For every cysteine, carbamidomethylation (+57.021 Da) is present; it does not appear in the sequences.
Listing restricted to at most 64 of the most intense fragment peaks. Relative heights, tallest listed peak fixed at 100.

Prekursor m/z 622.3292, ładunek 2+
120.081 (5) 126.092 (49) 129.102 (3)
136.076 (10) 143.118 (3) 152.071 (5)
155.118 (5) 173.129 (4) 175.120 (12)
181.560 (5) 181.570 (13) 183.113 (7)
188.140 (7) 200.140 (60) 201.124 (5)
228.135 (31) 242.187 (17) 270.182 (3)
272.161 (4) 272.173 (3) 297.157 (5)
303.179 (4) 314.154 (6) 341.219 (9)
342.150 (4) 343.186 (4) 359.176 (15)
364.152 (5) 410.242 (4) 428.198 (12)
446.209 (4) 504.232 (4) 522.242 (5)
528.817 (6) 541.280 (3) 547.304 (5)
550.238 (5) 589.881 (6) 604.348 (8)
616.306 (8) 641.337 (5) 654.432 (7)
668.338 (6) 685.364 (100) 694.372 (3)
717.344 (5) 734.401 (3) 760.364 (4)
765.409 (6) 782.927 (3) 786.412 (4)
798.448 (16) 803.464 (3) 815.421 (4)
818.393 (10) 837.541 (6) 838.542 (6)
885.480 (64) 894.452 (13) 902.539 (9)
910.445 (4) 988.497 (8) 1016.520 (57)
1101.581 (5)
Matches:
- NLMSLPTNTPR - 99%
PTMs: none; Calculated mass: 1242.6391 Da; Mass error: +3.8 ppm; Backbone bonds with an ion: 6 of 10; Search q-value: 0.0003; Protein match: Vacuolar basic amino acid transporter VSB1 (VSB1, P53273); Residues: 839-849; Precursor neutral mass: 1242.644 Da; Stretches of unproven order: N1-L2, P6-T9
Peak identities: 173.129 -> internal-SL-28, 175.120 -> y1, 183.113 -> internal-SL-18, 200.140 -> a2, 201.124 -> internal-SL, 228.135 -> b2, 272.173 -> y2, 342.150 -> b3-17, 343.186 -> y6(2+), 359.176 -> b3, 428.198 -> b4-18, 446.209 -> b4, 541.280 -> b5-18, 668.338 -> y6-17, 685.364 -> y6, 798.448 -> y7, 885.480 -> y8, 1016.520 -> y9

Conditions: Taxon: Saccharomyces cerevisiae. Sample conditions: material: cells; medium: medium lacking leucine and uracil. The proteins had been digested by trypsin. The fragmentation method was HCD, and the measurements were made on Orbitrap Eclipse.